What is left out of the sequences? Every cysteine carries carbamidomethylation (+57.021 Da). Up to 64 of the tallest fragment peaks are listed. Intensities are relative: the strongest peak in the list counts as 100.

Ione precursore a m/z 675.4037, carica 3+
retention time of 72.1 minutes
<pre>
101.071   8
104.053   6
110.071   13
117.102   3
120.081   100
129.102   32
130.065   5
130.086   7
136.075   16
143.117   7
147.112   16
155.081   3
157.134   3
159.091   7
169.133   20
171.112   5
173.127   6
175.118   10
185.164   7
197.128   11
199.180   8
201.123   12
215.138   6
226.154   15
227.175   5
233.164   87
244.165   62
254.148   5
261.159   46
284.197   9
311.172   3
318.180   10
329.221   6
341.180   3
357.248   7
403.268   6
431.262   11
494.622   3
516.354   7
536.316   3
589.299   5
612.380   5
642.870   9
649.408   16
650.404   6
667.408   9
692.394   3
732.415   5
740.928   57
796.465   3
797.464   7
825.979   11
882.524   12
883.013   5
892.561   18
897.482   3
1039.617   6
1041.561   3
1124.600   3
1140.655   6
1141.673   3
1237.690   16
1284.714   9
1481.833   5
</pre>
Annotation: imm(F) (120.081), y1-H2O+ (129.102), y1-NH3+ (130.086), int(LG-CO) (143.117), y1+ (147.112), int(PV-CO) (169.133), int(LG) (171.112), int(PV) (197.128), int(LL-CO) (199.180), y2-H2O+ (226.154), int(LL) (227.175), a2+ (233.164), y2+ (244.165), int(PVG) (254.148), b2+ (261.159), int(LLG) (284.197), int(PNV) (311.172), int(PVGS) (341.180), y3+ (357.248), a4+ (403.268), b4+ (431.262), int(PKPNV) (536.316), int(PVGSTF) (589.299), y12++ (642.870), y6+ (667.408), y13++ (692.394), y14-NH3++ (732.415), y14++ (740.928), y15++ (797.464), y16++ (825.979), y17++ (882.524), y8+ (892.561), y9+ (1039.617), y10+ (1140.655), y12+ (1284.714)
Best hit: FLLGLPVGSTFPKPNVLPK
ID confidence: 0.99
Other contenders: -
PTMs: none | Molecular formula: C99H158N22O23 | Theoretical neutral mass: 2023.1870 Da | Backbone bonds with an ion: 13 of 18 | Protein match: Leucine-rich repeat transmembrane protein CCDC168 (CCDC168, Q8NDH2) | Location: 6625-6643 | Species: Homo sapiens | Observed mass: 2023.189 Da | Stretches of unproven order: F1-L2, G8-S9, P12-K13, P14-V16

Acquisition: The sample analysed here came from Homo sapiens. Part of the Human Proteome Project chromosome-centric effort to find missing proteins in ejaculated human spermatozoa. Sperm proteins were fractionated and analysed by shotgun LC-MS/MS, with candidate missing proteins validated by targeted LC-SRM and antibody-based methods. The sample: material: ejaculated spermatozoa. Protein cleavage by trypsin. Peptides were fragmented with HCD.